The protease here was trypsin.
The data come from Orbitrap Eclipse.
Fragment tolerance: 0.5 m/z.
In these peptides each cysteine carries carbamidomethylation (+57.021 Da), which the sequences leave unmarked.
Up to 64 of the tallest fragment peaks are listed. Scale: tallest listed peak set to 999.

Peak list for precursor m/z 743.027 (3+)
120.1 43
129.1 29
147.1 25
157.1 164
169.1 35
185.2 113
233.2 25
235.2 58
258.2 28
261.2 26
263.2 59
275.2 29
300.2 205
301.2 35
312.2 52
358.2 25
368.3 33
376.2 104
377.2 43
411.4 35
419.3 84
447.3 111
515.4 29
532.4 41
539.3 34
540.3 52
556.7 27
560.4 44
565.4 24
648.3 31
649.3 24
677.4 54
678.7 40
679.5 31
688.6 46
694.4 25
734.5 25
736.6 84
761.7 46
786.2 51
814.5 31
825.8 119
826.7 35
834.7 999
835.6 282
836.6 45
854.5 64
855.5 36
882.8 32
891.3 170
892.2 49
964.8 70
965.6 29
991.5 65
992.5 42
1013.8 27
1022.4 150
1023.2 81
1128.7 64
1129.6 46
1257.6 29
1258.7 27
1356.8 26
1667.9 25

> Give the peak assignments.
147.1 [y1 +K], 275.2 [y2 +Q], 376.2 [y3 +T], 539.3 [y4 +Y], 854.5 [y7 +GEE], 991.5 [y8 +H], 1128.7 [y9 +H], 1257.6 [y10 +E], 1356.8 [y11 +V], 736.6 [y12 2+ +D], 1667.9 [y14 +PV], 834.7 [y14 2+], 891.3 [y15 2+ +L], 964.8 [y16 2+ +F], 1022.4 [y17 2+ +D], 185.2 [b2 +AL], 300.2 [b3 +D], 447.3 [b4 +F], 560.4 [b5 +L], 258.2 [y2-NH3], 358.2 [y3-H2O], 157.1 [a2], 419.3 [a4], 532.4 [a5], 825.8 [y14-H2O 2+ or y14-NH3 2+], 120.1 [imm F], 855.5 [y7 isotope], 992.5 [y8 isotope], 1129.6 [y9 isotope], 1258.7 [y10 isotope]

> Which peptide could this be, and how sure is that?
* ALDFLPVDVEHHGEEYTQK: 0.99